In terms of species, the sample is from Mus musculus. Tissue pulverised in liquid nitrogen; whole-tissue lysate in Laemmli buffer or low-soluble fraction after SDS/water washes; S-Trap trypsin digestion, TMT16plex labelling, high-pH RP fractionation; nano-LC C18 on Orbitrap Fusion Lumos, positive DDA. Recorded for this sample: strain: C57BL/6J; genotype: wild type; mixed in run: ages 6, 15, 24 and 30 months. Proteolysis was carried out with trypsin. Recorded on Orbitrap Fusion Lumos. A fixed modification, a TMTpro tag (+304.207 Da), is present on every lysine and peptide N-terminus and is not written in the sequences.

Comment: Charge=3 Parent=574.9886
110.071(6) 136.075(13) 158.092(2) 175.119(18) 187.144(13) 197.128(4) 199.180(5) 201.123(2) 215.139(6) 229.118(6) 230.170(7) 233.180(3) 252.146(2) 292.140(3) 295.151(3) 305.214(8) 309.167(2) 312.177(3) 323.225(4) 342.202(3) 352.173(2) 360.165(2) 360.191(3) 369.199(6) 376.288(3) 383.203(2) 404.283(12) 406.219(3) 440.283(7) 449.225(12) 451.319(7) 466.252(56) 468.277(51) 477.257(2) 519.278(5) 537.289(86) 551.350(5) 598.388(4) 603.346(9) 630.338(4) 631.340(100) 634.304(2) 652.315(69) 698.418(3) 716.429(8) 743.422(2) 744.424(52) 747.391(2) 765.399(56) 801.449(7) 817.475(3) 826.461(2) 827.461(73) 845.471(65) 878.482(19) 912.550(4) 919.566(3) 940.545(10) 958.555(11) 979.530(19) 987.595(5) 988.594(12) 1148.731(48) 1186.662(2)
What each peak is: 631.340 -> b2+, 537.289 -> y5+, 827.461 -> b4-H2O+, 652.315 -> y6+, 845.471 -> b4+, 466.252 -> y4+, 765.399 -> y7+, 744.424 -> b3+, 468.277 -> b1+, 979.530 -> y9+, 878.482 -> y8+, 175.119 -> y1+, 187.144 -> int. IT-CO, 136.075 -> imm(Y), 449.225 -> y4-NH3+, 958.555 -> b5+, 940.545 -> b5-H2O+, 603.346 -> a2+, 305.214 -> cleaved tag, 716.429 -> a3+, 440.283 -> a1+, 369.199 -> y3+, 229.118 -> int. ID, 110.071 -> imm(H), 215.139 -> int. IT, 197.128 -> int. IT-H2O, 292.140 -> int. PGH, 817.475 -> a4+, 295.151 -> y2-NH3+, 312.177 -> y2+, 342.202 -> int. IID, 201.123 -> int. ID-CO, 634.304 -> y6-H2O+, 383.203 -> y7++, 1186.662 -> b7+, 352.173 -> y3-NH3+, 158.092 -> y1-NH3+, 747.391 -> y7-H2O+
Assignment: YYITIIDAPGHR (prob. 99%)
Chemical formula: C74[13C]7H124N18[15N]2O21; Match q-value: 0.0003; Source protein: Elongation factor 1-alpha 2 (Eef1a2, P62631); Protein positions: 85-96; Species: Mus musculus; Precursor neutral mass: 1721.944 Da; Stretches of unproven order: none